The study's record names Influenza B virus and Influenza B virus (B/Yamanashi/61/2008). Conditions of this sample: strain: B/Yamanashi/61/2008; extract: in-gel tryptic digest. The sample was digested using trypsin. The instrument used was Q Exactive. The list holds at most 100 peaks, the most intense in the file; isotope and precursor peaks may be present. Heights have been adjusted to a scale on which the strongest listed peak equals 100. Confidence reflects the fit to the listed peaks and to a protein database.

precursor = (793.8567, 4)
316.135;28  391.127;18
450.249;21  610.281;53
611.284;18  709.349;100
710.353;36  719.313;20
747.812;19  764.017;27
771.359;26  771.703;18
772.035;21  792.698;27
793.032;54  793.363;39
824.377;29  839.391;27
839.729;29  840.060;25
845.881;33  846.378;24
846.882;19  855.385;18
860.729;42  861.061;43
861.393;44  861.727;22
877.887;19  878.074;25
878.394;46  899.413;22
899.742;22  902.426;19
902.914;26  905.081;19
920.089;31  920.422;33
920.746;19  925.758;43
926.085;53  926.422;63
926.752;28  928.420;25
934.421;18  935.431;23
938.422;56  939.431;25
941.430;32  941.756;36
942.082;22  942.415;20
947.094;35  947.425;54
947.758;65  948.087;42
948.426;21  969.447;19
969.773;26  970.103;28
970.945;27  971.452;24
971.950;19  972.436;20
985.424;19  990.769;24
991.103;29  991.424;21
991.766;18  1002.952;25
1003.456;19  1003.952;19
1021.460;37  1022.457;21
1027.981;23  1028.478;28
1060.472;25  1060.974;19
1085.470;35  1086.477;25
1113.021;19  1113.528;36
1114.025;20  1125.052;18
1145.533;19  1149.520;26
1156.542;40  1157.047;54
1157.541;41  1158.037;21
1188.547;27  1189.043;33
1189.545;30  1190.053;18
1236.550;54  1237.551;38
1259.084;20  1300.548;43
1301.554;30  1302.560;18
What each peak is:
| m/z | ion |
|---|---|
| 450.249 | y3 +FQR |
| 610.281 | y4 +C[Carbamidomethyl] |
| 709.349 | y5 +V |
| 824.377 | y6 +D |
| 938.422 | y7 +N |
| 1085.470 | y8 +M[Oxidation] |
| 1300.548 | y10 +SQ |
| 719.313 | y11++ +H |
| 747.812 | y12++ +G |
| 877.887 | y14++ +M[Oxidation]I |
| 934.421 | y15++ +I |
| 1002.952 | y16++ +H |
| 1188.547 | y20++ |
| 860.729 | y22+++ +GF |
| 947.094 | y25+++ +GSD |
| 990.769 | y26+++ +M |
| 1021.460 | y8-CH4SO |
| 1149.520 | y9-CH4SO |
| 1236.550 | y10-CH4SO |
| 845.881 | y14-CH4SO++ |
| 902.426 | y15-CH4SO++ |
| 1156.542 | y20-CH4SO++ |
| 316.135 | b3-H2O |
| 611.284 | y4 13C |
| 710.353 | y5 13C |
| 846.378 | y14-CH4SO++ 13C |
| 846.882 | y14-CH4SO++ 13C2 |
| 861.061 | y22+++ 13C |
| 861.393 | y22+++ 13C2 |
| 861.727 | y22+++ 13C3 |
| 939.431 | y7 13C |
| 947.425 | y25+++ 13C |
| 947.758 | y25+++ 13C2 |
| 948.087 | y25+++ 13C3 |
| 991.103 | y26+++ 13C |
| 1003.456 | y16++ 13C |
| 1003.952 | y16++ 13C2 |
| 1022.457 | y8-CH4SO 13C |
| 1086.477 | y8 13C |
| 1157.047 | y20-CH4SO++ 13C |
| 1157.541 | y20-CH4SO++ 13C2 |
| 1158.037 | y20-CH4SO++ 13C3 |
| 1189.043 | y20++ 13C |
| 1189.545 | y20++ 13C2 |
| 1190.053 | y20++ 13C3 |
| 1237.551 | y10-CH4SO 13C |
| 1301.554 | y10 13C |
| 1302.560 | y10 13C2 |
Matches:
  TTMGSDGFSGLNHIM[Oxidation]IGHSQM[Oxidation]NDVC[Carbamidomethyl]FQR	99%
Elemental formula: C130H202N40O45S4
Cleavages seen: 16 of 27
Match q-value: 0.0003
Protein match: Nucleoprotein (NP, A0A6G9JWQ2)
Species: Influenza B
Observed mass: 3171.398 Da
Residues the ladder does not order: G4-D6, G7-F8, S9-N12, M15-I16, S19-Q20, F26-R28